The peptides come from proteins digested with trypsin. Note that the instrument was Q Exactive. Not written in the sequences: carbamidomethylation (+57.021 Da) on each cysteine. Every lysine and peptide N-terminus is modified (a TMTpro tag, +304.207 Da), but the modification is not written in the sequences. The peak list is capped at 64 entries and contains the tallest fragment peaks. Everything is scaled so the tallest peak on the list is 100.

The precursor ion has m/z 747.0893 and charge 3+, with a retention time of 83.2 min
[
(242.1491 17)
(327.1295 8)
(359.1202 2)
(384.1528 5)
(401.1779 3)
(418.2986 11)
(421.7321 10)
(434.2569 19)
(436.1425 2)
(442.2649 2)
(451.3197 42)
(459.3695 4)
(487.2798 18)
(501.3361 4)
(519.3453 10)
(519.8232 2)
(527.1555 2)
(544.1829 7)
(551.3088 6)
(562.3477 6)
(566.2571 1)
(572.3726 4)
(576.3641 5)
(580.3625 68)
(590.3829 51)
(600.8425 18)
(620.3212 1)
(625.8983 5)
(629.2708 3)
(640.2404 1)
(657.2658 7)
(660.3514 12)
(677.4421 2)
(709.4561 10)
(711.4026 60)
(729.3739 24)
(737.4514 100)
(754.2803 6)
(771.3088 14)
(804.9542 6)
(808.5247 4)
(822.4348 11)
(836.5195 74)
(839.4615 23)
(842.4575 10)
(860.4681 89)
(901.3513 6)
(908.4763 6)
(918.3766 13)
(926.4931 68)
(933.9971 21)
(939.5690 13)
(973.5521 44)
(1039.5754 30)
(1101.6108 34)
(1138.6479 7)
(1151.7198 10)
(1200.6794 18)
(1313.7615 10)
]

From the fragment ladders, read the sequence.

Precursor record: m/z 747.0893 | charge 3+ | neutral mass 2238.246 Da.

Starting from water plus a proton (19.018), the y series reads from the C-terminus:
y1 451.3197: +432.3019 = K(+304.21)
y2 580.3625: +129.0428 = E
y3 711.4026: +131.0401 = M
y4 839.4615: +128.0589 = Q
y5 926.4931: +87.0316 = S
y6 1039.5754: +113.0823 = L/I
y7 1138.6479: +99.0725 = V
Subtracting the last y ion from MH+: 1100.61 = a gap, left open

b series read N-terminus first; origin at a proton (1.007):
b1 434.2569: +433.2496 = E with the terminal +304.21
b3 660.3514: +226.0945 = a gap that could be E + P
b5 860.4681: +200.1167 = a gap that could be L/I + S, or T + V
b6 973.5521: +113.0840 = L/I
b7 1101.6108: +128.0587 = Q
b8 1200.6794: +99.0686 = V
b9 1313.7615: +113.0821 = L/I

What the steps support is E(226.0945 Da)(200.1167 Da)LQVLSQMEK; they leave the rest open. Any L could be I.

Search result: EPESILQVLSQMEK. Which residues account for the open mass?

Gap 226.0945 -> PE (226.095)
Gap 200.1167 -> SI (200.116)
The peptide's calculated mass is 2238.243 Da.

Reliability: very strong, 99%
Fragment ions: 860.4681 is b_5 | 580.3625 is y_2 | 926.4931 is y_5 | 711.4026 is y_3 | 973.5521 is b_6 | 451.3197 is y_1 | 1101.6108 is b_7 | 1039.5754 is y_6 | 729.3739 is b_4-18 | 839.4615 is y_4 | 434.2569 is b_1 | 1200.6794 is b_8 | 242.1491 is internal-LQ | 660.3514 is b_3 | 822.4348 is y_4-17 | 842.4575 is b_5-18 | 1313.7615 is b_9 | 1138.6479 is y_7 | 562.3477 is y_2-18 | 908.4763 is y_5-18 | 442.2649 is internal-SILQ